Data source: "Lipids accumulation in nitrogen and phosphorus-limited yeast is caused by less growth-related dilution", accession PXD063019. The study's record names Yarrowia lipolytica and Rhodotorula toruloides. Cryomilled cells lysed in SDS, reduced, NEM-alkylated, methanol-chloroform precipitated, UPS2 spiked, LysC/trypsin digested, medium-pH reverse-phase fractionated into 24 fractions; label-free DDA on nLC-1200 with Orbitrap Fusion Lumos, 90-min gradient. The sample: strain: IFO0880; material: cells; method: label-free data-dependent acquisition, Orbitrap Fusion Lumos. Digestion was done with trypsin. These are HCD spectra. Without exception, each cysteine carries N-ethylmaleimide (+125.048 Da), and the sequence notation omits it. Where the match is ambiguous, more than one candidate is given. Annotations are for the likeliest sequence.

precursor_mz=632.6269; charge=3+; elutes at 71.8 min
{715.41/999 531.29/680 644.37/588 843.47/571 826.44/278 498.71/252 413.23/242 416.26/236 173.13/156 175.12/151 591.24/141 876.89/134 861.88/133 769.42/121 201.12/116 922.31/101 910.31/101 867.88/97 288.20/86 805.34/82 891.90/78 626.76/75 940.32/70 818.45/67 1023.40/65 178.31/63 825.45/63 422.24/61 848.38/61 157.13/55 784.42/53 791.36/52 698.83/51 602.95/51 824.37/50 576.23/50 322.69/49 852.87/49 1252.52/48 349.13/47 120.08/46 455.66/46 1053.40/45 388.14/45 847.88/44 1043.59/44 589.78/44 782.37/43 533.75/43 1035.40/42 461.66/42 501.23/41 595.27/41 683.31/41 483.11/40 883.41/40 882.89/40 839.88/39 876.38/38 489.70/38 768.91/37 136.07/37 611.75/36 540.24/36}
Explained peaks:
173.13,a2
175.12,y1
201.12,b2
288.20,y2
322.69,y5++
388.14,int(SDNA)
413.23,y7-H2O++
416.26,y3
422.24,y7++
501.23,b5
531.29,y4
540.24,b6-H2O
644.37,y5
715.41,y6
825.45,y7-H2O
826.44,y7-NH3
843.47,y7
848.38,y15++
882.89,y16-H2O++
891.90,y16++
922.31,b9-H2O
940.32,b9
1035.40,b10-H2O
1043.59,y9
1053.40,b10
Match: ISDNAGIESIQALDQIR, carrying an iron(III) ion in place of three protons (+52.911 Da) at an undetermined site (prob. 0.90)
Observed mass: 1894.859 Da